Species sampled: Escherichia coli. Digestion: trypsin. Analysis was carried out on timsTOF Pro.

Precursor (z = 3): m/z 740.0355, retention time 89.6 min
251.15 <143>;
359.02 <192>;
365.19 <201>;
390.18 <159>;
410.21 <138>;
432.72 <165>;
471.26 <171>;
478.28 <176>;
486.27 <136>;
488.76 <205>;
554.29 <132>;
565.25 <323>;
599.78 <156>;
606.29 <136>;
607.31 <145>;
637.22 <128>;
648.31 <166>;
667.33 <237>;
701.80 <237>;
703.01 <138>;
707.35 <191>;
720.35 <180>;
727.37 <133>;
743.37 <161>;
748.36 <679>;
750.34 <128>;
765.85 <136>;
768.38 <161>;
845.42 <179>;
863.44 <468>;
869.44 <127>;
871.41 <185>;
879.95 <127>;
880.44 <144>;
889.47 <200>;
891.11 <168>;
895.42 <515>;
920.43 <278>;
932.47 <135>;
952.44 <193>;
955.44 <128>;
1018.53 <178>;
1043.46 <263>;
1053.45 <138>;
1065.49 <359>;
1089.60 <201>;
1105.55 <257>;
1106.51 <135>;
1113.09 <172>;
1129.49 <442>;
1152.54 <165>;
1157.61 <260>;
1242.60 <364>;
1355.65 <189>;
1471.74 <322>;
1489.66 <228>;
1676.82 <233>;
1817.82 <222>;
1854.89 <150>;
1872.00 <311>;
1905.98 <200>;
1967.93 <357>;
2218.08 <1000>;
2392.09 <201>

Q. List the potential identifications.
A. LHNIEQQLLSM[Oxidation]FGDTDGKR (very high)

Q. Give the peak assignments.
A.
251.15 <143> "b2";
359.02 <192> "n/a";
365.19 <201> "b3";
390.18 <159> "n/a";
410.21 <138> "n/a";
432.72 <165> "n/a";
471.26 <171> "n/a";
478.28 <176> "b4";
486.27 <136> "n/a";
488.76 <205> "b8++";
554.29 <132> "n/a";
565.25 <323> "y10++";
599.78 <156> "n/a";
606.29 <136> "n/a";
607.31 <145> "b5";
637.22 <128> "n/a";
648.31 <166> "n/a";
667.33 <237> "n/a";
701.80 <237> "n/a";
703.01 <138> "n/a";
707.35 <191> "n/a";
720.35 <180> "n/a";
727.37 <133> "b12-NH3++";
743.37 <161> "n/a";
748.36 <679> "y7";
750.34 <128> "n/a";
765.85 <136> "n/a";
768.38 <161> "n/a";
845.42 <179> "b7-H2O";
863.44 <468> "b7";
869.44 <127> "n/a";
871.41 <185> "n/a";
879.95 <127> "n/a";
880.44 <144> "n/a";
889.47 <200> "n/a";
891.11 <168> "n/a";
895.42 <515> "y8";
920.43 <278> "n/a";
932.47 <135> "n/a";
952.44 <193> "n/a";
955.44 <128> "n/a";
1018.53 <178> "n/a";
1043.46 <263> "n/a";
1053.45 <138> "n/a";
1065.49 <359> "y10-CH4SO";
1089.60 <201> "b9";
1105.55 <257> "n/a";
1106.51 <135> "n/a";
1113.09 <172> "n/a";
1129.49 <442> "y10";
1152.54 <165> "n/a";
1157.61 <260> "n/a";
1242.60 <364> "y11";
1355.65 <189> "y12";
1471.74 <322> "n/a";
1489.66 <228> "n/a";
1676.82 <233> "y15-CH4SO";
1817.82 <222> "n/a";
1854.89 <150> "n/a";
1872.00 <311> "n/a";
1905.98 <200> "n/a";
1967.93 <357> "y17";
2218.08 <1000> "precursor";
2392.09 <201> "n/a"

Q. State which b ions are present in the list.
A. b2, b3, b4, b5, b7, b8 and b9.

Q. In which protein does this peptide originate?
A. Dye-decolorizing peroxidase YfeX (yfeX, Q8XBI9), residues 255 to 273 (not unique: other genes encoding it, 1).